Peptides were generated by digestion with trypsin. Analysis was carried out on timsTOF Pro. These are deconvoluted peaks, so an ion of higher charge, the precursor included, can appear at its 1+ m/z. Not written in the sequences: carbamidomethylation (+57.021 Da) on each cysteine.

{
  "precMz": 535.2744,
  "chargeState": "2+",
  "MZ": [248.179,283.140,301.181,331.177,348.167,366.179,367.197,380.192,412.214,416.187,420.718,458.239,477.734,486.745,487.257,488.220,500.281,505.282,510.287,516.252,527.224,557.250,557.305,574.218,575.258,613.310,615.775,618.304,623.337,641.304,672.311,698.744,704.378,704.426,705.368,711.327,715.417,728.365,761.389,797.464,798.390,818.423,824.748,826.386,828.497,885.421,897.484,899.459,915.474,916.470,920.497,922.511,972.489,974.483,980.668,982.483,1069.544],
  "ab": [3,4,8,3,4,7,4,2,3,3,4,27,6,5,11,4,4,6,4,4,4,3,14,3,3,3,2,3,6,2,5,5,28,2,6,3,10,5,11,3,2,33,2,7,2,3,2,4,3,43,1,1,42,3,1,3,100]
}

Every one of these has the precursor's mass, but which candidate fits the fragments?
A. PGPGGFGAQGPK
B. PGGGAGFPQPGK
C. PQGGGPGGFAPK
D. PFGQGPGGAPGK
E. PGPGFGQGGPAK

Answer A: PGPGGFGAQGPK. Matching the b and y ions to the spectrum gives 13 for A, 6 for B, 4 for C, 4 for D and 8 for E.

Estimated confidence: near certain, 99%
Peaks accounted for:
ion	m/z
y3	301.18
y5	500.28
y6	557.31
y7	704.38
y8	761.39
y9	818.42
y10	915.47
y10++	458.24
y11	972.49
y11++	486.75
b5	366.18
b8	641.30
b10	826.39
y4-NH3	412.21
b5-H2O	348.17
a8	613.31
a10	798.39
precursor	1069.54
int(QGP)	283.14